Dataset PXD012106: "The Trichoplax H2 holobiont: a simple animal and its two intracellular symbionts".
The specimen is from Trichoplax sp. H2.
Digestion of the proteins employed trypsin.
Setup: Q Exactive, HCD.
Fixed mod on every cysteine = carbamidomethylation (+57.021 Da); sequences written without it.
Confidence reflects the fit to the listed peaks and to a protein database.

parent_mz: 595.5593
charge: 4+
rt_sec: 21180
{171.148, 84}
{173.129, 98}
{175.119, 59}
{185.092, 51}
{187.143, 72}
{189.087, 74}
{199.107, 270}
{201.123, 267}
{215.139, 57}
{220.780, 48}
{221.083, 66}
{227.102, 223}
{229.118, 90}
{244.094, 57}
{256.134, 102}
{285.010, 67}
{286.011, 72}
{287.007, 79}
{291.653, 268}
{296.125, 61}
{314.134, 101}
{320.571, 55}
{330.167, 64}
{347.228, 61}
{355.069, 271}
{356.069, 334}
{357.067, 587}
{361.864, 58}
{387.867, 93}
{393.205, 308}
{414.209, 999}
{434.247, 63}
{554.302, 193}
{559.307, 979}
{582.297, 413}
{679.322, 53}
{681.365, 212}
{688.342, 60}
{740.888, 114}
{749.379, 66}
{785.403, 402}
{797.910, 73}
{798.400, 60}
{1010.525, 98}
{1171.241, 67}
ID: REQPAVDTLKVNENPEPDTVK
Certainty: 0.99
Other contenders: none close
Modified residues: none
Calculated monoisotopic mass: 2378.2078 Da
Error: +0.1 ppm
Intensity explained: 69%
Backbone bonds with an ion: 9 of 20
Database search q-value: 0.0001
Order not shown by the fragments: R1-Q3, D7-L9, K10-E13, P15-E16, P17-D18, T19-K21
Matched peaks:
- 347.228: y3 +TVK
- 559.307: y5 +PD
- 785.403: y7 +PE
- 393.205: y7++
- 414.209: b3 +REQ
- 256.134: b4++ +P
- 582.297: b5 +A
- 291.653: b5++
- 681.365: b6 +V
- 1010.525: b9 +DTL
- 740.888: b13++
- 797.910: b14++ +N
- 554.302: a5
- 173.129: internal TV-CO
- 187.143: internal TL-CO
- 199.107: internal PE-CO
- 201.123: internal TV
- 215.139: internal TL
- 227.102: internal PE
- 244.094: internal NE
- 296.125: internal PDT-H2O
- 314.134: internal PDT
- 330.167: internal DTL